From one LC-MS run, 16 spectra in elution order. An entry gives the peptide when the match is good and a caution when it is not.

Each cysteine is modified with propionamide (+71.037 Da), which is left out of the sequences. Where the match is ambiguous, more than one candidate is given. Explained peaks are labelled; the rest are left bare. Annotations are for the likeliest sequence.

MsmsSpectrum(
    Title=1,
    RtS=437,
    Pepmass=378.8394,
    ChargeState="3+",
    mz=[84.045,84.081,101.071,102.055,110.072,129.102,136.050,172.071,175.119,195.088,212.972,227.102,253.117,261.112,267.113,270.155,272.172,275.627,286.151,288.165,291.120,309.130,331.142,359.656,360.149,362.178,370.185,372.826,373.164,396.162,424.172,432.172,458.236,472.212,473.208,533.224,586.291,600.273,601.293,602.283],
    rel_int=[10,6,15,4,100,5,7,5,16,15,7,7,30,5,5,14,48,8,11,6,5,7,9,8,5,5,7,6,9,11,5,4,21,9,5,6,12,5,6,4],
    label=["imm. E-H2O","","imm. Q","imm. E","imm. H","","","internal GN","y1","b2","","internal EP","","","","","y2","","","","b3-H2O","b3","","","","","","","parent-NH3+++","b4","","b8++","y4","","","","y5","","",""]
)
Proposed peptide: HGNSH(ox)QGEPR
Probability: 70%
Other possibilities: other - 30%

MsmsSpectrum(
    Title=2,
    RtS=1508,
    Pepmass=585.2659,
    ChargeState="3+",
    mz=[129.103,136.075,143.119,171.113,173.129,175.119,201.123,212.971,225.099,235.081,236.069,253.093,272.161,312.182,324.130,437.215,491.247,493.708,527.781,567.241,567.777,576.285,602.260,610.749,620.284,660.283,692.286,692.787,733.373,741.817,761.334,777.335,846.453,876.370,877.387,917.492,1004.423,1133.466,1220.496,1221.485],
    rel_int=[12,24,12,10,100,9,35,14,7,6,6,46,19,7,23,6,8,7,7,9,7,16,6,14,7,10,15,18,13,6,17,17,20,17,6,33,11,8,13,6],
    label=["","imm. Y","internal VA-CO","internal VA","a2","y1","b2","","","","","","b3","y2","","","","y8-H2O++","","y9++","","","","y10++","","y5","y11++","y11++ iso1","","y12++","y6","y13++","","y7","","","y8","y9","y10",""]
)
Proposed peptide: TVAVYSEQDTGQM(diox)HR
Probability: 90%
Share of listed intensity explained: 60%
Order taken from the database: T1-V2, G11-M13

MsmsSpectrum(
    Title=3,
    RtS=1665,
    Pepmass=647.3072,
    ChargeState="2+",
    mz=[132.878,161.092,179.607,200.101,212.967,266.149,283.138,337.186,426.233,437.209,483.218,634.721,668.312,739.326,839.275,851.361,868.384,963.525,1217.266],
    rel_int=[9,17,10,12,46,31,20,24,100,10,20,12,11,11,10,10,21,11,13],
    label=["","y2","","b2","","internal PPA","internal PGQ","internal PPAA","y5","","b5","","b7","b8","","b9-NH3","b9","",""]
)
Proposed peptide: AQEGPGQAEPPAAA
Probability: 90%
Share of listed intensity explained: 70%
Species: Bos taurus
Order taken from the database: A1-Q2, E3-P5, G6-Q7, P10-A12

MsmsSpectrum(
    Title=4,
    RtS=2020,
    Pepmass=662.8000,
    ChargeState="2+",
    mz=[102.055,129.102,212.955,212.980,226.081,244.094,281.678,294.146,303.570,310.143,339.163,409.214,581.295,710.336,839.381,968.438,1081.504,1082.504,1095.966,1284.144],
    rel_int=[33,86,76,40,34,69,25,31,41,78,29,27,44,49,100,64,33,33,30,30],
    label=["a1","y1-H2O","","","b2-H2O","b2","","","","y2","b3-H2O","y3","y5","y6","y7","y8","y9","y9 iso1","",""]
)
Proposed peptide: ENLEEEATVM(diox)K
Probability: 90%
Share of listed intensity explained: 71%
Order taken from the database: E1-N2, A7-T8, M10-K11

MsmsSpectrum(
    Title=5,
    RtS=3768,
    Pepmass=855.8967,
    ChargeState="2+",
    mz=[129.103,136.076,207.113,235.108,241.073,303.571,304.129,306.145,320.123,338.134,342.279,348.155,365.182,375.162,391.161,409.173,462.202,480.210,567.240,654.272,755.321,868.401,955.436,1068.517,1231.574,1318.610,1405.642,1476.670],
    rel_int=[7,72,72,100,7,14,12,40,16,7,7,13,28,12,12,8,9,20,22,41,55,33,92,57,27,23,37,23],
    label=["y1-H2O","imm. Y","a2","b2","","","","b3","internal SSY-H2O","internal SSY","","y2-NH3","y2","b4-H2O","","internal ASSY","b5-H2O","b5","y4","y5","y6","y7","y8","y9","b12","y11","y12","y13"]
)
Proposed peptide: YAASSYLSLTSSDW(diox)K
Probability: 90%
Share of listed intensity explained: 94%
Order taken from the database: Y1-A2, W14-K15

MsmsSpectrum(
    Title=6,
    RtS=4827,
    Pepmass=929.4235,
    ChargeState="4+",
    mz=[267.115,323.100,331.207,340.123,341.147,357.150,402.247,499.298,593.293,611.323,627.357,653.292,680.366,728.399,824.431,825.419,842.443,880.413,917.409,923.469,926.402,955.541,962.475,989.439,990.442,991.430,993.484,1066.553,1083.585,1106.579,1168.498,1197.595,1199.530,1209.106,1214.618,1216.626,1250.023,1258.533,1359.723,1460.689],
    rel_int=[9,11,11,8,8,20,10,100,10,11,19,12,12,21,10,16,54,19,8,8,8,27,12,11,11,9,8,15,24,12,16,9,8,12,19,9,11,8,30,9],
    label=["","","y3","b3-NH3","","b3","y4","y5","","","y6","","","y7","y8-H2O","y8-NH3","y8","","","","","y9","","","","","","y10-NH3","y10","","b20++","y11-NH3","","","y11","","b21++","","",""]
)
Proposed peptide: NQNPN(deam)GEGLPHWPMFDQEDQYMQLNTQPAVGR at M+2
Probability: 60%
Other possibilities: NQNPNGEGLPHWPMFDQEDQYMQLNTQPAVGR at M+3 - 20%; other - 20%
The 1 Da shift has two readings: isotope or deamidation.
Species: Bos taurus

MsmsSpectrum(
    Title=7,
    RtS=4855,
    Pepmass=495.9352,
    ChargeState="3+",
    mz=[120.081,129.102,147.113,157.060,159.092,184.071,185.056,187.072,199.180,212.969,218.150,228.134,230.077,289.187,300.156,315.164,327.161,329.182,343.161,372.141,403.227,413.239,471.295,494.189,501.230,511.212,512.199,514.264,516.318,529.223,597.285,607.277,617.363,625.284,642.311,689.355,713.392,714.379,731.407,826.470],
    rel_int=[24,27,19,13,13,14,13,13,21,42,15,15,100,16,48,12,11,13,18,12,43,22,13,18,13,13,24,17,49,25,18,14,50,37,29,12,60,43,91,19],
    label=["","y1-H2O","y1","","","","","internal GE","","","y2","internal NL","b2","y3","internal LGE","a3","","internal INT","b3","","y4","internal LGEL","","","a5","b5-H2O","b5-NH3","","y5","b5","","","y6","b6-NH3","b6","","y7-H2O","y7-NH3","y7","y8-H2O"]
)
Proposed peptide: N(deam)NLGELINTLNAAK
Probability: 50%
Other possibilities: NN(deam)LGELINTLNAAK - 50%
The peaks do not settle the modification site.
Species: Bos taurus

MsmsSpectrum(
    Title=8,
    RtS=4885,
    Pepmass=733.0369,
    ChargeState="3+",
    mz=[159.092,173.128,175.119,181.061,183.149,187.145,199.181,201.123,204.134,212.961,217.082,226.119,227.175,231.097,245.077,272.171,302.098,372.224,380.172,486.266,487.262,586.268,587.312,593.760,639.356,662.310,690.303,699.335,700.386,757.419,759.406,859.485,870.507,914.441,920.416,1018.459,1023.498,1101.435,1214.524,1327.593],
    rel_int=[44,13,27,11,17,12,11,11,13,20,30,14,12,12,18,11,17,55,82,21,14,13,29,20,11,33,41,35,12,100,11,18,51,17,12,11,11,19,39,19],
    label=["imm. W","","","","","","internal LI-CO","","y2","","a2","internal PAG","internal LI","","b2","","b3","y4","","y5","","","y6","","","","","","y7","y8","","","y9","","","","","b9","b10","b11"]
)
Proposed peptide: DEGW(ox)LAEHM(ox)LILGITNPAGK
Probability: 55%
Other possibilities: DEGWLAEH(ox)M(ox)LILGITNPAGK - 15%; other - 30%
The peaks do not settle the modification site.

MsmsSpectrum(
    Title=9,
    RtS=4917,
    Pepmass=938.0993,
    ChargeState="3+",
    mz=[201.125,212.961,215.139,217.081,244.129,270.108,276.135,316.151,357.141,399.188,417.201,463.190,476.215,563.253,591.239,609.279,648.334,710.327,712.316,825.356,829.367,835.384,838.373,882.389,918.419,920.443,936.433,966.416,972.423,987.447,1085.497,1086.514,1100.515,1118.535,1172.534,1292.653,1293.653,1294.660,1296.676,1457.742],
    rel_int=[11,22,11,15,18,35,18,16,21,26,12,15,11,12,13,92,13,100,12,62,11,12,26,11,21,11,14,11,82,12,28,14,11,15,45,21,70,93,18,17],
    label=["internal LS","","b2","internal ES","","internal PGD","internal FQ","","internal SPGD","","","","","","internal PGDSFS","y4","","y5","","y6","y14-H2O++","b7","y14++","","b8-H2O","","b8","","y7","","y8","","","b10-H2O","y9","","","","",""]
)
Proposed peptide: ITFQESETLSPGDSFSLFDTPYCR at M+1
Probability: 90%
Share of listed intensity explained: 59%
Species: Bos taurus
Order taken from the database: I1-T2, F3-E7, L9-S10, P11-F15, P21-R24

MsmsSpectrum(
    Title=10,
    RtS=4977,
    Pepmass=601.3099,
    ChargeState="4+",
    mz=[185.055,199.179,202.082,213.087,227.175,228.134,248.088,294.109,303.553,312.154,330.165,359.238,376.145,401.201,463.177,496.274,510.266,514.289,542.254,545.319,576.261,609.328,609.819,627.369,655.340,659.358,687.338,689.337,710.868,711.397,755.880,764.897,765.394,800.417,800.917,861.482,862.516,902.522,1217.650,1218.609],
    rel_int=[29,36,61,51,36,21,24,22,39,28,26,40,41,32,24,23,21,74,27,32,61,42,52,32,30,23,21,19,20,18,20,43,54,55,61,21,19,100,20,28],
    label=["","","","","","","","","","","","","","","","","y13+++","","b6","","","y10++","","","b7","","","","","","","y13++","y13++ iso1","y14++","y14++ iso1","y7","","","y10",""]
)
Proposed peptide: GGAEVQIFAPDVPQMHVIDHIK at M+1
Probability: 40%
Other possibilities: GGAEVQIFAPDVPQ(deam)MHVIDHIK - 30%; other - 30%
The 1 Da shift has two readings: isotope or deamidation.

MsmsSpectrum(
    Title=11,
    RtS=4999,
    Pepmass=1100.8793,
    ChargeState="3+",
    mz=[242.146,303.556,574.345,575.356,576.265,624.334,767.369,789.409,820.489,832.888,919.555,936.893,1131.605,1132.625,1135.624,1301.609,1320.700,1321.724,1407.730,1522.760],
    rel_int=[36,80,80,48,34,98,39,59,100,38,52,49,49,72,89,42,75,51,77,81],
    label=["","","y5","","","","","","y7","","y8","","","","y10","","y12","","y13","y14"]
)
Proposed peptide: ITNAGMVSDKELEQM(ox)LDSGQSEVFVSNILK at M+2
Probability: 30%
Other possibilities: ITNAGM(ox)VSDKELEQMLDSGQSEVFVSNILK at M+2 - 25%; other - 45%
The peaks do not settle the modification site.

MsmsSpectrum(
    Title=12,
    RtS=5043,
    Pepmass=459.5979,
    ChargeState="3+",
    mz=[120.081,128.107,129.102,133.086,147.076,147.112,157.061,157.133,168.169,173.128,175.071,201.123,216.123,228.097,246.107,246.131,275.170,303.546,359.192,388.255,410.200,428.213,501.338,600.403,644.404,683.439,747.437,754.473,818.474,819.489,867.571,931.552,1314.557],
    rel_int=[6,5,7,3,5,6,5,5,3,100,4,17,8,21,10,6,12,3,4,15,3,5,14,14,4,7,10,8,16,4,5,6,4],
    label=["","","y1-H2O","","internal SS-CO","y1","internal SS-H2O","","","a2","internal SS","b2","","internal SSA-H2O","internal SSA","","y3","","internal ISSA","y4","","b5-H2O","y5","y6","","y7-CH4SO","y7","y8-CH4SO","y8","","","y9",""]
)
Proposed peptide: SISSALAM(ox)VLLGAK
Probability: 99%
Share of listed intensity explained: 83%
Species: Bos taurus
Order taken from the database: S1-I2, S3-A5, G12-A13

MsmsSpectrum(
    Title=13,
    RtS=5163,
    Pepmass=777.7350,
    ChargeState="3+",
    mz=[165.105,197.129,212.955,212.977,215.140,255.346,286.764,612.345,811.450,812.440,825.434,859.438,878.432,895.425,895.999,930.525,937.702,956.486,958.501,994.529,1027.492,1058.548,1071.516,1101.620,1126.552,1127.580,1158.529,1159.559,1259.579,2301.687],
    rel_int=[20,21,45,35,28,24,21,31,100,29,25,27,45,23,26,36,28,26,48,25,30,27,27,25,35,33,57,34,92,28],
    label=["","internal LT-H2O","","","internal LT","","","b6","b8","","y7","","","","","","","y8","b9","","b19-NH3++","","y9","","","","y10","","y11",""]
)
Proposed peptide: GRGELVAQFLTSDMDSLSYLK at M+1
Probability: 90%
Share of listed intensity explained: 46%
Order taken from the database: G1-V6, A7-Q8, D15-K21

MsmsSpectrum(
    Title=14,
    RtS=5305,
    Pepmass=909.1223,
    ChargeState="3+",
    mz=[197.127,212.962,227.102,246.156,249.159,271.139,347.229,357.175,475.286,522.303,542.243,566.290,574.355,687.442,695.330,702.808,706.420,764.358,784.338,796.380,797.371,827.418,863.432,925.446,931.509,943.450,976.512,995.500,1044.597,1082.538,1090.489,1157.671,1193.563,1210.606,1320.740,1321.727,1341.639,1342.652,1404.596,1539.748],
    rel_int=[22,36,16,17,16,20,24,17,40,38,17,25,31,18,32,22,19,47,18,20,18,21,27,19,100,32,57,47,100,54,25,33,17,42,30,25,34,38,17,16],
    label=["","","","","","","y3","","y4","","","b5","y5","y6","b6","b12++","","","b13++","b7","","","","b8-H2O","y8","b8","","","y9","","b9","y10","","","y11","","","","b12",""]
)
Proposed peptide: SLHDLETFM(ox)QGEYLLDELVQSLK at M+1
Probability: 99%
Share of listed intensity explained: 47%
Species: Bos taurus
Order taken from the database: S1-L5, Q10-E12, D16-E17, S21-K23

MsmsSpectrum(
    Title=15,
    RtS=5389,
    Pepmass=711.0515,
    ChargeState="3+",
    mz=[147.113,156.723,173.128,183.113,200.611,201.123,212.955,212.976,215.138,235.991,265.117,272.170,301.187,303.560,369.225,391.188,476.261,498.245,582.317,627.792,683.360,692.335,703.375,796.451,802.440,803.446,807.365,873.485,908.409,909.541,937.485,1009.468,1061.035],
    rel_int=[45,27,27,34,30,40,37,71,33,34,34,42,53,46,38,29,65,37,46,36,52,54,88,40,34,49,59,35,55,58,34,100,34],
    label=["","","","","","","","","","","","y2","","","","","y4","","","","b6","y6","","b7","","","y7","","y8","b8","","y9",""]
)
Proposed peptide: TPLEELLLVLTTDSEGFPR at M+1
Probability: 98%
Share of listed intensity explained: 35%
Species: Bos taurus
Order taken from the database: T1-L6, V9-L10, S14-E15, G16-F17, P18-R19

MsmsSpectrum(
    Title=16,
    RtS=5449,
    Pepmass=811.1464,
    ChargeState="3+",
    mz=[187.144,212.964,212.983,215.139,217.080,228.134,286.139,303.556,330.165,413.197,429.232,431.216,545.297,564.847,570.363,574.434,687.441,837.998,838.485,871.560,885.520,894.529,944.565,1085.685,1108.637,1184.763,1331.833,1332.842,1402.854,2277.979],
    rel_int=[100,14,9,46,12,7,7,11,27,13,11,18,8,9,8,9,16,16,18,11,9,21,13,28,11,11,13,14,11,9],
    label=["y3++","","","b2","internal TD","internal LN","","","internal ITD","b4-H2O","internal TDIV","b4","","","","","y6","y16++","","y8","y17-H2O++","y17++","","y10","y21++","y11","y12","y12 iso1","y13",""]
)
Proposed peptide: TITDIVLNGTAFVTLAIGKELIK at M+1
Probability: 95%
Share of listed intensity explained: 78%
Species: Bos taurus
Order taken from the database: T1-I2, T3-D4, I5-V6, N8-T10, T14-L15, A16-I17, G18-E20, L21-K23

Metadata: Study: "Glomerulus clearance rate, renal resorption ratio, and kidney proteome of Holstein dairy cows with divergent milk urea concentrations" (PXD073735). Sample organism: Bos taurus. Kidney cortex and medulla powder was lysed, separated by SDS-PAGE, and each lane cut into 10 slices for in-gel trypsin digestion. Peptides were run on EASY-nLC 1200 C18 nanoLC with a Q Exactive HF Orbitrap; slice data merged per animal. The peptides result from digestion with trypsin. The experiment used Q Exactive HF as its mass spectrometer.